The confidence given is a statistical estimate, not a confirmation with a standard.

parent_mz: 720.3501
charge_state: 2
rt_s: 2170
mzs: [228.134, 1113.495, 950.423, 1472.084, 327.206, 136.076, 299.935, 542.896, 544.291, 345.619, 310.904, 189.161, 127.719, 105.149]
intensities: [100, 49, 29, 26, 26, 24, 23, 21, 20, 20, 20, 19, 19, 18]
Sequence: INVYYNESSSQK(+8)
How sure: 90%
Not ruled out: none in contention
Modified residues: a heavy SILAC label on K12; Formula: C56[13C]6H94N14[15N]2O23; Calculated monoisotopic mass: 1438.6820 Da; Mass error: +2.6 ppm; Explained intensity: 60%; Bond coverage: 4 of 11; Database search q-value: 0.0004; Precursor neutral mass: 1438.686 Da
Fragment assignments: {"y5": 544.29, "y8 +YNE": 950.42, "y9 +Y": 1113.50, "b2 +IN": 228.13, "b3 +V": 327.21, "immonium Y": 136.08}

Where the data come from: The sample under study is from Homo sapiens. Recorded for this sample: strain: MKN-74; material: cells; health: stomach cancer; fraction: fraction 7. Protease used: trypsin. The peptide ions were fragmented by HCD; the mass spectrometer was Q Exactive.